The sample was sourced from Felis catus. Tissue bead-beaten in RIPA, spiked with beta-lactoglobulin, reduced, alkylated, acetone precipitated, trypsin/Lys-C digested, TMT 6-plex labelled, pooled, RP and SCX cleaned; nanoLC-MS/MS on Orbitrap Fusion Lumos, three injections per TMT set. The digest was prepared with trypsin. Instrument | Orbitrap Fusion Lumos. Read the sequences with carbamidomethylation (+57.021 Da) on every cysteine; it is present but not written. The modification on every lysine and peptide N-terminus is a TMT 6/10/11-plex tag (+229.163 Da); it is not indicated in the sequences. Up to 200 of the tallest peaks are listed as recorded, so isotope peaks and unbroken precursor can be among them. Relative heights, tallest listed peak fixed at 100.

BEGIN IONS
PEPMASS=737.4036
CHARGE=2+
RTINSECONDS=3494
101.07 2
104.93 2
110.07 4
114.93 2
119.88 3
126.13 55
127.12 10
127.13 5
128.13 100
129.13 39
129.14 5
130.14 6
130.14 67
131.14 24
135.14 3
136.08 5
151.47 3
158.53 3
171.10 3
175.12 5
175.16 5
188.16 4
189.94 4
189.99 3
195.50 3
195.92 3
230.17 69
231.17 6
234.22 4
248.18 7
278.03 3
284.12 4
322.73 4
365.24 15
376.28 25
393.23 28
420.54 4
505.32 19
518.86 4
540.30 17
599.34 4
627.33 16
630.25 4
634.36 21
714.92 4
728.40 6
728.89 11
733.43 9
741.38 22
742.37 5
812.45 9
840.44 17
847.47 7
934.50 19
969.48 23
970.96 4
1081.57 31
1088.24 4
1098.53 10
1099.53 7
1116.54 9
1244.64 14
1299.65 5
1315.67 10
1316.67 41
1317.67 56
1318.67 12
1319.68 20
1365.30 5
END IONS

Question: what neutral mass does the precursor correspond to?
1472.793 Da; that is (m/z − 1.00728) times 2.

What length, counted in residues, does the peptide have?
8 amino acid residues.

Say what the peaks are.
376.28: y1; 505.32: y2; 634.36: y3; 733.43: y4; 847.47: y5; 934.50: y6; 1081.57: y7; 393.23: b1; 540.30: b2; 627.33: b3; 741.38: b4; 840.44: b5; 969.48: b6; 1098.53: b7; 365.24: a1; 599.34: a3; 812.45: a5; 728.40: p-H2O++; 728.89: p-NH3++; 136.08: immonium Y; 230.17: whole tag; 126.13: reporter; 127.12: reporter; 127.13: reporter; 128.13: reporter; 129.13: reporter; 129.14: reporter; 130.14: reporter; 130.14: reporter; 131.14: reporter; 231.17: whole tag iso1; 1099.53: b7 iso1

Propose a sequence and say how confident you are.
YFSNVEEK
Estimated confidence: firm, 99%

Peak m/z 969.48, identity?
m/z 969.48, ion b6, the first 6 residues (YFSNVE), charge 1+.